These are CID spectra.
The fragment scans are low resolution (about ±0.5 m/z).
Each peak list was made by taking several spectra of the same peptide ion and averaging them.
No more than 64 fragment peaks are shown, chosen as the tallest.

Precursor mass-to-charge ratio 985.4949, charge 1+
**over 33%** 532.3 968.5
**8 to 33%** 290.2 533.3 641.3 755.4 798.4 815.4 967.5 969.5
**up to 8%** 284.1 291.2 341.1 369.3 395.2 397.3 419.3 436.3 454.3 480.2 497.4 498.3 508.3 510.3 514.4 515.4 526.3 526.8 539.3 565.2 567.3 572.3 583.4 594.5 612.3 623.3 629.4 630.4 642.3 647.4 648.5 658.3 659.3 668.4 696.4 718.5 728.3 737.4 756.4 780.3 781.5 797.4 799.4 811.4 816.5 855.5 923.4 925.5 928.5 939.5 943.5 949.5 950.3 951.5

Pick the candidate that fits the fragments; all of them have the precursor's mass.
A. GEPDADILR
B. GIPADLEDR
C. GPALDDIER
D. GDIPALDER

B, sequence GIPADLEDR. The number of matched b and y ions is 4 for A, 11 for B, 5 for C and 6 for D.

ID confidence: 0.99
Peak identities:
| m/z | ion |
|---|---|
| 290.2 | y2 |
| 436.3 | b5-H2O |
| 532.3 | y4 |
| 533.3 | y4 M+1 |
| 798.4 | y7-NH3 |
| 799.4 | y7-NH3 M+1 |
| 815.4 | y7 |
| 816.5 | y7 M+1 |
| 967.5 | prec-H2O |
| 968.5 | prec-NH3 |